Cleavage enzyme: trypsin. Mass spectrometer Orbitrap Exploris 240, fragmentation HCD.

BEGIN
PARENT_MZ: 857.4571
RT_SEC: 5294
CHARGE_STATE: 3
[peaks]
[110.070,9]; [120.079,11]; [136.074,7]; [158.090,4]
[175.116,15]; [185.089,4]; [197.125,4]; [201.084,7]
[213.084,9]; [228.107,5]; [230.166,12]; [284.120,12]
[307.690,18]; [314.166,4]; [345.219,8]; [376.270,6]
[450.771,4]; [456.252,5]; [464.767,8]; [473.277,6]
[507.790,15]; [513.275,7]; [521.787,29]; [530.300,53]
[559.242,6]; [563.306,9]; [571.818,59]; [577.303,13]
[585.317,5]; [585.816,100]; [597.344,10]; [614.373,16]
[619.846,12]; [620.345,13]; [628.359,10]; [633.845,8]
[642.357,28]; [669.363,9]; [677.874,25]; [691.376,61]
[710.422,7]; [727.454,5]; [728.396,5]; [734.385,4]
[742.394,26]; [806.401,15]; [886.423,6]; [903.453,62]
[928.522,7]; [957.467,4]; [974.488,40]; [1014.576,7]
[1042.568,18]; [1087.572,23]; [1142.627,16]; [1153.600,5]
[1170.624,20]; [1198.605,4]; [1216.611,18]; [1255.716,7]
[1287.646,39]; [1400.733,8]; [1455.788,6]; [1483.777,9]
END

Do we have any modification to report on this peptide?
Yes, report a TMT 6/10/11-plex tag on the N-terminus.

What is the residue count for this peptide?
Peptide length = 21 residues.

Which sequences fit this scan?
[TMT6plex]-RIDLSNNQIAEIAPDAFQGLR
Reliability: 99%

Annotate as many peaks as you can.
  120.079 immonium F
  158.090 y1-NH3
  175.116 y1
  185.089 internal PD-CO
  201.084 internal AE
  213.084 internal PD
  230.166 cleaved tag
  284.120 internal APD
  307.690 b3 2+
  314.166 internal IAE
  345.219 y3
  456.252 y4-NH3
  464.767 b6 2+
  473.277 y4
  513.275 b7-NH3 2+
  521.787 b7 2+
  559.242 internal PDAFQ
  577.303 b8-NH3 2+
  585.816 b8 2+
  597.344 b3-NH3
  614.373 b3
  620.345 y5
  633.845 b9-NH3 2+
  642.357 b9 2+
  669.363 b10-NH3 2+
  677.874 b10 2+
  691.376 y6
  710.422 b4-NH3
  727.454 b4
  742.394 b11 2+
  806.401 y7
  886.423 y8-NH3
  903.453 y8
  928.522 b6
  957.467 y9-NH3
  974.488 y9
  1014.576 a7
  1042.568 b7
  1087.572 y10
  1142.627 a8
  1153.600 b8-NH3
  1170.624 b8
  1198.605 y11-H2O
  1216.611 y11
  1287.646 y12
  1400.733 y13
  1455.788 a11
  1483.777 b11

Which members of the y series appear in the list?
y1, y3, y4, y5, y6, y7, y8, y9, y10, y11, y12 and y13.

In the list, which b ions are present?
b3, b4, b6, b7, b8, b9, b10 and b11.